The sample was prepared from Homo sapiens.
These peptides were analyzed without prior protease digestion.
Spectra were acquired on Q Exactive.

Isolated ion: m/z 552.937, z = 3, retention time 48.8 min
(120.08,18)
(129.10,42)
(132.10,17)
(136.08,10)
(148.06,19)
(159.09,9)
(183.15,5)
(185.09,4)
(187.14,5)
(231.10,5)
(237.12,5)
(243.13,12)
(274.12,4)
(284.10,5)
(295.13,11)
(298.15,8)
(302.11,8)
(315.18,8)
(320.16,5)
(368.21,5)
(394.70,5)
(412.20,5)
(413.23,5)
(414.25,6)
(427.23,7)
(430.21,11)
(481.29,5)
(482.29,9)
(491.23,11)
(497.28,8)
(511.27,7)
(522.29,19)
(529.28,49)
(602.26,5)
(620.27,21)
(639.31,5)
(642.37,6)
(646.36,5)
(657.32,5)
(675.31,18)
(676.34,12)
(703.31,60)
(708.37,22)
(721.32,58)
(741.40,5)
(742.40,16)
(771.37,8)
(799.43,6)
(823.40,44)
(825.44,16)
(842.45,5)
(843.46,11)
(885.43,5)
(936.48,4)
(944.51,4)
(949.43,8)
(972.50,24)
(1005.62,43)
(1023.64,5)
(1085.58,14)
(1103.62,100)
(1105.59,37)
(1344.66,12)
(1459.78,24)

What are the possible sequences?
{"KNTM(+15.99)ETIDWKVFE": "99%"}

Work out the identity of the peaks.
| m/z | ion |
|---|---|
| 120.08 | immonium F |
| 148.06 | y1 |
| 159.09 | immonium W |
| 295.13 | y2 |
| 412.20 | y6++ |
| 414.25 | int. WKV |
| 427.23 | b4-CH4SO |
| 430.21 | int. DWK |
| 491.23 | b4 |
| 522.29 | y4 |
| 529.28 | int. DWKV |
| 602.26 | b5-H2O |
| 620.27 | b5 |
| 657.32 | b6-CH4SO |
| 703.31 | b6-H2O |
| 708.37 | y5 |
| 721.32 | b6 |
| 823.40 | y6 |
| 885.43 | b8-CH4SO |
| 936.48 | y7 |
| 949.43 | b8 |
| 1344.66 | b11-H2O |

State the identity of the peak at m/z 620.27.
The peak at m/z 620.27 belongs to b5, i.e. the first 5 residues (KNTME), charge 1+.

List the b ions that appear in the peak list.
b4, b5, b6 and b8.

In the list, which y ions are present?
y1, y2, y4, y5, y6 and y7.